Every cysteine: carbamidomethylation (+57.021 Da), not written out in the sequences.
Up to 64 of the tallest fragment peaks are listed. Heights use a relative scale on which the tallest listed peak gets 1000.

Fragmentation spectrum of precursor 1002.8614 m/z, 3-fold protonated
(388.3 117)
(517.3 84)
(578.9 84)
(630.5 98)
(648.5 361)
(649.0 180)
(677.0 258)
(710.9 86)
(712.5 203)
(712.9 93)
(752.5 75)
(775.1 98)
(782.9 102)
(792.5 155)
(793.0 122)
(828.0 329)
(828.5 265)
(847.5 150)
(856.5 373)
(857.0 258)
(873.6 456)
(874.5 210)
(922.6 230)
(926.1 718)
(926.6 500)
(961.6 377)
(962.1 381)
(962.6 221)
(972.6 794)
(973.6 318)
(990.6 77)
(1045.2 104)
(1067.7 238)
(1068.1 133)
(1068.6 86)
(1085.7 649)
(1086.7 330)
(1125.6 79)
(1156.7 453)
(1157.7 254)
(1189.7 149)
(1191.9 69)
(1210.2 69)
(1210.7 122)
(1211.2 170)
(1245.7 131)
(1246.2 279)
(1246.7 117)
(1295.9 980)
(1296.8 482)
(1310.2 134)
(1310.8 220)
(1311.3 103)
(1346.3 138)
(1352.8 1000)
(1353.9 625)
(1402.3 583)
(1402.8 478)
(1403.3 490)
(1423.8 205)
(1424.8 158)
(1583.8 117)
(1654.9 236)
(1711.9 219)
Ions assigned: {"388.3": "y4", "517.3": "y5 +E", "630.5": "y6 +L", "873.6": "y8 +NE", "972.6": "y9 +V", "1295.9": "y12 +PLL", "648.5": "y12 2+", "926.1": "y18 2+", "752.5": "b8", "922.6": "b10 +GL", "1156.7": "b12 +YA", "578.9": "b12 2+", "1654.9": "b17", "1711.9": "b18 +G", "856.5": "b18 2+", "1245.7": "b25 2+", "1310.2": "b26 2+ +E", "1402.3": "b28 2+ +AL", "847.5": "b18-H2O 2+", "677.0": "b14 2+ or y13 2+", "712.5": "b15 2+ or y14 2+", "792.5": "y15 2+ or b16 2+", "828.0": "y16 2+ or b17 2+", "961.6": "y19 2+ or b20 2+", "1085.7": "b11 or y10", "1352.8": "y13 or b14", "1423.8": "b15 or y14", "1583.8": "b16 or y15", "874.5": "y8 iso1", "973.6": "y9 iso1", "1157.7": "b12 iso1", "1296.8": "y12 iso1"}
Proposed peptide: AQASTHGVGLYAPVACAGPLLVNELEALGK
How sure: 0.99
Modifications: only the fixed ones | Calculated mass: 3005.5644 Da | Explained intensity: 62% | Cleavages seen: 11 of 29 | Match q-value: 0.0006 | Protein match: Phosphoglycerate kinase (pgk, A0A1E7YWR9) | Protein positions: 153-182 | Taxon: Acidithiobacillus caldus | Neutral mass: 3005.562 Da

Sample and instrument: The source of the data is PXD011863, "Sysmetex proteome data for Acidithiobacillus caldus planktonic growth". The origin of the sample is Acidithiobacillus caldus. Recorded for this sample: material: planktonic cells. Digestion protease: trypsin. Source instrument: LTQ Orbitrap Elite. Expect fragment mass errors of up to 0.5 m/z.